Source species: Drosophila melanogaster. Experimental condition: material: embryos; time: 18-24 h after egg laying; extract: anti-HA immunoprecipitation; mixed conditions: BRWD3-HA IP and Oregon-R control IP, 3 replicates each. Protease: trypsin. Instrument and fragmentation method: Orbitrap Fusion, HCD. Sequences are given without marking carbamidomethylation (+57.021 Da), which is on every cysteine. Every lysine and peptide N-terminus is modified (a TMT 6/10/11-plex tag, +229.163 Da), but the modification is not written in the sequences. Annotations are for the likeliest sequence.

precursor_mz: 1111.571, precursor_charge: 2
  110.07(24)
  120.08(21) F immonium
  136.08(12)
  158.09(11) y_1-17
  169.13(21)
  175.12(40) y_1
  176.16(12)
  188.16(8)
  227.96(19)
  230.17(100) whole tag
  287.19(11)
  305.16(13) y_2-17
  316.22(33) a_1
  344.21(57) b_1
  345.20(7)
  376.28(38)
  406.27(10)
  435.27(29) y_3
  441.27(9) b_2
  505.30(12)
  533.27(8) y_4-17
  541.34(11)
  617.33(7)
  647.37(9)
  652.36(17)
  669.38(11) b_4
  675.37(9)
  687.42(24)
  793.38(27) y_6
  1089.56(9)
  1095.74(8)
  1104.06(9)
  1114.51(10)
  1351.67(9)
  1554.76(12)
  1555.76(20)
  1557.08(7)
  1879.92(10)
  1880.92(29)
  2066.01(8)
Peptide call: NPVEGFSAGLIDENDIFR
Chance of being right: 90%
Next best: n/a
Modifications: only the fixed ones
Intensity explained: 48%
Backbone bonds with an ion: 6 of 17
Species: Drosophila melanogaster
Order taken from the database: V3-E4, G5-D12, E13-D15, I16-F17